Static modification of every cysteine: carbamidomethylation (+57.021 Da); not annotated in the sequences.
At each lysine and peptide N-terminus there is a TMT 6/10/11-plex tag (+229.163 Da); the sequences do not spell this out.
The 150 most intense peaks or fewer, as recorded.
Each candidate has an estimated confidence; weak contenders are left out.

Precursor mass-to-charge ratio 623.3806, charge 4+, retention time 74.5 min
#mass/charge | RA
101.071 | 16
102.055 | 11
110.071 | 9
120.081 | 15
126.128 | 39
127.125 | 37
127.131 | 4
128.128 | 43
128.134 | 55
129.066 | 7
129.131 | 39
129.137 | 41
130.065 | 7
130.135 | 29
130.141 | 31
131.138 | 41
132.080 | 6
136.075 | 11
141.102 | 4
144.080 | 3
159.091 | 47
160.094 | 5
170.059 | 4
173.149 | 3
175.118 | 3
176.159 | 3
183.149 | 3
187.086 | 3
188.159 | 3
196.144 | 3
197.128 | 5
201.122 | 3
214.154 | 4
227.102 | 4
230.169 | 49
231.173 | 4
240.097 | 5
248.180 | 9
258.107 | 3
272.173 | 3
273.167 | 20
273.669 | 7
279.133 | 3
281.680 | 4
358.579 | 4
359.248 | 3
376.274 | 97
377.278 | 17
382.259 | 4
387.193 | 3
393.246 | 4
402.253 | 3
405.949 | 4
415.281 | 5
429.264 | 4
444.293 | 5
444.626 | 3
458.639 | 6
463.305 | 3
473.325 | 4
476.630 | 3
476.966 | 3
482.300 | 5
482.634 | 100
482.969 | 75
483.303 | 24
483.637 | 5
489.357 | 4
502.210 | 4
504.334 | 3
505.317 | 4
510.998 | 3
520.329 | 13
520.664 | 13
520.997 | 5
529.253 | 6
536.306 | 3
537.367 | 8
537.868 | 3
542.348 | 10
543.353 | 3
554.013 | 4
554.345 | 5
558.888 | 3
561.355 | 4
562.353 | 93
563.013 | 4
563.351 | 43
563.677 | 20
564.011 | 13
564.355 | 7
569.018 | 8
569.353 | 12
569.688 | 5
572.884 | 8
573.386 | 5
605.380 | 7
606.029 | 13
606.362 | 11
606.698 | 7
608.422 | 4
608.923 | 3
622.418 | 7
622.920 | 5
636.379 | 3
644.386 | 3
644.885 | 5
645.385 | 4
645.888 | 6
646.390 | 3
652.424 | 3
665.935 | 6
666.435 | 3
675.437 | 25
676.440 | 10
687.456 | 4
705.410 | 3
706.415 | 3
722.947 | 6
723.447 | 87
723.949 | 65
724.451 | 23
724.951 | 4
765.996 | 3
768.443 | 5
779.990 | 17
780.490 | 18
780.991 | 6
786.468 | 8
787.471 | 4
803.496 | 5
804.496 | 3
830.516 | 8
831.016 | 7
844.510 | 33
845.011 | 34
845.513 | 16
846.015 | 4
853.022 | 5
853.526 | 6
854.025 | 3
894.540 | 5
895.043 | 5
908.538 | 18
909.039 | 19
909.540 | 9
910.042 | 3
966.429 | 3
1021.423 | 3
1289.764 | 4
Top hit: KKEAVSDLEQLWK
How sure: confident, 99%
Elemental formula: C103[13C]16H196N22[15N]4O30
Monoisotopic mass: 2489.5029 Da
Intensity explained: 79%
Bond coverage: 10 of 12
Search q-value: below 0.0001
Protein's organism: Mus musculus
Observed mass: 2489.493 Da
Matched peaks: 101.071 [immonium Q], 102.055 [immonium E], 126.128 [tag reporter], 127.125 [tag reporter], 127.131 [tag reporter], 128.128 [tag reporter], 128.134 [tag reporter], 129.131 [tag reporter], 129.137 [tag reporter], 130.135 [tag reporter], 130.141 [tag reporter], 131.138 [tag reporter], 159.091 [immonium W], 160.094 [immonium W M+1], 230.169 [whole tag], 231.173 [whole tag M+1], 240.097 [internal EQ-H2O], 258.107 [internal EQ], 273.167 [y2-NH3 2+], 273.669 [y2-NH3 2+ M+1], 281.680 [y2 2+], 358.579 [b3 3+], 359.248 [y1-NH3], 376.274 [y1], 377.278 [y1 M+1], 382.259 [b4 3+], 402.253 [y4 2+], 415.281 [b5 3+], 444.293 [b6 3+], 444.626 [b6 3+ M+1], 482.634 [b7 3+], 482.969 [b7 3+ M+1], 483.303 [b7 3+ M+2], 483.637 [b7 3+ M+3], 520.329 [b8 3+], 520.664 [b8 3+ M+1], 520.997 [b8 3+ M+2], 537.367 [b3 2+], 537.868 [b3 2+ M+1], 562.353 [y2], 563.351 [y2 M+1], 564.355 [y2 M+2], 572.884 [b4 2+], 573.386 [b4 2+ M+1], 606.029 [b10 3+], 606.362 [b10 3+ M+1], 606.698 [b10 3+ M+2], 665.935 [b6 2+], 666.435 [b6 2+ M+1], 675.437 [y3], 676.440 [y3 M+1], 723.447 [b7 2+], 723.949 [b7 2+ M+1], 724.451 [b7 2+ M+2], 724.951 [b7 2+ M+3], 779.990 [b8 2+], 780.490 [b8 2+ M+1], 780.991 [b8 2+ M+2], 786.468 [y4-NH3], 787.471 [y4-NH3 M+1], 803.496 [y4], 804.496 [y4 M+1], 844.510 [b9 2+], 845.011 [b9 2+ M+1], 845.513 [b9 2+ M+2], 846.015 [b9 2+ M+3], 908.538 [b10 2+], 909.039 [b10 2+ M+1], 909.540 [b10 2+ M+2], 910.042 [b10 2+ M+3]

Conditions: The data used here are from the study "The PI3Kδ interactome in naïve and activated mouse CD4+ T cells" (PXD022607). The sample was prepared from Mus musculus. Conditions of this sample: material: CD4+ T cell blasts; extract: streptavidin affinity purification; mixed: p110δ-AviTag vs control pull-down, unstimulated vs TCR-stimulated. Digestion of the proteins employed trypsin. Fragmentation: HCD; instrument: Q Exactive Plus.